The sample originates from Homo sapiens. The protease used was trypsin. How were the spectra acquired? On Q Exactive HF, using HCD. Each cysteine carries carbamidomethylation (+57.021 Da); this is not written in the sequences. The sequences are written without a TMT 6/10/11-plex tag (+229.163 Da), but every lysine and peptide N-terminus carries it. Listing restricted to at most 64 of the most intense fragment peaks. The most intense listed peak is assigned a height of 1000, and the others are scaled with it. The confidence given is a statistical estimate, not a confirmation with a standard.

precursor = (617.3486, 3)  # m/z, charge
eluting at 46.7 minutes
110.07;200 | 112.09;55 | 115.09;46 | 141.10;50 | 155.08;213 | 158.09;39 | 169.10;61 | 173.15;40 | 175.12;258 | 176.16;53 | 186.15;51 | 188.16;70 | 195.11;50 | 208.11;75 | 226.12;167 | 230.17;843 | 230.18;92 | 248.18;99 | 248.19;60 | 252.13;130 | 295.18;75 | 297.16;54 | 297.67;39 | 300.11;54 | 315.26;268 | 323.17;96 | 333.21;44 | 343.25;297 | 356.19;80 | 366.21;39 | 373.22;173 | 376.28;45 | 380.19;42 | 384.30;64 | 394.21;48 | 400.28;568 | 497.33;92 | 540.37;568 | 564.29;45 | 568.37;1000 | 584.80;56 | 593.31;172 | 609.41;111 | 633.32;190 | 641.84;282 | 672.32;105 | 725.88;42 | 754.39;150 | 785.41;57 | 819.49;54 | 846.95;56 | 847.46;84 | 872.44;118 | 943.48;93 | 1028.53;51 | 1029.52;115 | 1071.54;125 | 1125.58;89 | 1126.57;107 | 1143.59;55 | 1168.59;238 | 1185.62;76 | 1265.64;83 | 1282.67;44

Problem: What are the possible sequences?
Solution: LGPAPPGAASICRPTR (confidence 99%)

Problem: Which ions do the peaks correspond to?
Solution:
m/z 112.09: Imm-R-NH3
m/z 141.10: int. PA-CO
m/z 155.08: int. GP
m/z 158.09: y_1-NH3+
m/z 169.10: int. PA
m/z 175.12: y_1+
m/z 195.11: int. PP
m/z 226.12: int. GPA
m/z 230.17: cleaved tag
m/z 252.13: int. PPG
m/z 297.16: int. PGAA
m/z 315.26: a_1+
m/z 323.17: int. GPAP
m/z 343.25: b_1+
m/z 356.19: y_3-NH3+
m/z 373.22: y_3+
m/z 394.21: int. PPGAA
m/z 400.28: b_2+
m/z 497.33: b_3+
m/z 540.37: a_4+
m/z 568.37: b_4+
m/z 584.80: y_11-NH3++
m/z 593.31: y_11++
m/z 633.32: y_12-NH3++
m/z 641.84: y_12++
m/z 672.32: y_5-NH3+
m/z 725.88: y_14++
m/z 754.39: y_15++
m/z 785.41: y_6-NH3+
m/z 819.49: b_7+
m/z 872.44: y_7-NH3+
m/z 943.48: y_8-NH3+
m/z 1071.54: y_10-NH3+
m/z 1168.59: y_11-NH3+
m/z 1185.62: y_11+
m/z 1265.64: y_12-NH3+
m/z 1282.67: y_12+

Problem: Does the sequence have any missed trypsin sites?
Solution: The peptide contains none.